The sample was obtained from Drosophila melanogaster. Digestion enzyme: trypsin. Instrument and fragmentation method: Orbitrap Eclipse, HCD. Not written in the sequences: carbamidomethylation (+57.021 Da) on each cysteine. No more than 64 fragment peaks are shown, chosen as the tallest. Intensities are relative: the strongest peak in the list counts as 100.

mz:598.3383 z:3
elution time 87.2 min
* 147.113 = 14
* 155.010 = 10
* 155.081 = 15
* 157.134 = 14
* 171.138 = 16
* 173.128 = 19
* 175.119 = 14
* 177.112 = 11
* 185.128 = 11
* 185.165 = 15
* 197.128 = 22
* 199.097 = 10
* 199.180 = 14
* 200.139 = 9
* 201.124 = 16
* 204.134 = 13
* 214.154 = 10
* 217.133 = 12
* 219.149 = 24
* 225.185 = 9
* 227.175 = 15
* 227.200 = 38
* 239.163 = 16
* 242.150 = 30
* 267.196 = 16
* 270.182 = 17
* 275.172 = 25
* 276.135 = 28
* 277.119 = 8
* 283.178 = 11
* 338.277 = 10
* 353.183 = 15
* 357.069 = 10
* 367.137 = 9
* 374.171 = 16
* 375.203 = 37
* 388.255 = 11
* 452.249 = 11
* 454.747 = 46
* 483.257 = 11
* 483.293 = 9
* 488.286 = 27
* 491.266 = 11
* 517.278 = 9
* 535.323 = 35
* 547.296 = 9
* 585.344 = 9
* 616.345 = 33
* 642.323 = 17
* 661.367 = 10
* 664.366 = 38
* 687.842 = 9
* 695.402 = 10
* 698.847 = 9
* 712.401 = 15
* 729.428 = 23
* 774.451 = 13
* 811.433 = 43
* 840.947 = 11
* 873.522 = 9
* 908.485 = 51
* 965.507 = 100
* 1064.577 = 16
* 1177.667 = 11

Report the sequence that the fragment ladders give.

Converting the precursor at m/z 598.3383 (3+) to neutral mass gives 1791.993 Da.

y series, C-terminal residue first, counted from water plus a proton (19.018):
y1 147.113: +128.095 = K
y2 204.134: +57.021 = G
y3 275.172: +71.038 = A
y4 388.255: +113.083 = L/I
y5 535.323: +147.068 = F
y6 664.366: +129.043 = E
y7 811.433: +147.067 = F
y8 908.485: +97.052 = P
y9 965.507: +57.022 = G
y10 1064.577: +99.070 = V
y11 1177.667: +113.090 = L/I
Interval from the last y ion to the full peptide (MH+): 615.33 = a gap that this step does not resolve

b-ion ladder, read starting at the N-terminus, from a single proton (1.007):
b? 375.203: +374.196 = a gap that this step does not resolve
b? 488.286: +113.083 = L/I
b? 616.345: +128.059 = Q
b? 729.428: +113.083 = L/I

So far the sequence reads {374.196}LQLVGPFEFLAGK, with masses in place of the unread parts. I and L are not distinguished.

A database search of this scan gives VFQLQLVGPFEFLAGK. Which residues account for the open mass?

Gap 374.196 -> VFQ (374.195)
The whole peptide comes to 1791.992 Da, against 1791.993 measured.

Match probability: 99%
Fragment matches:
147.11: y1
155.08: internal GP
157.13: internal LA-CO
185.13: internal LA
204.13: y2
214.15: internal QL-CO
219.15: a2
242.15: internal QL
270.18: internal LVG
275.17: y3
276.14: internal FQ
277.12: internal FE
374.17: internal PFE
375.20: b3
388.26: y4
454.75: y8++
483.26: y9++
483.29: internal QLQL
488.29: b4
517.28: internal FQLQ
535.32: y5
616.35: b5
664.37: y6
712.40: b6-NH3
729.43: b6
811.43: y7
908.49: y8
965.51: y9
1064.58: y10
1177.67: y11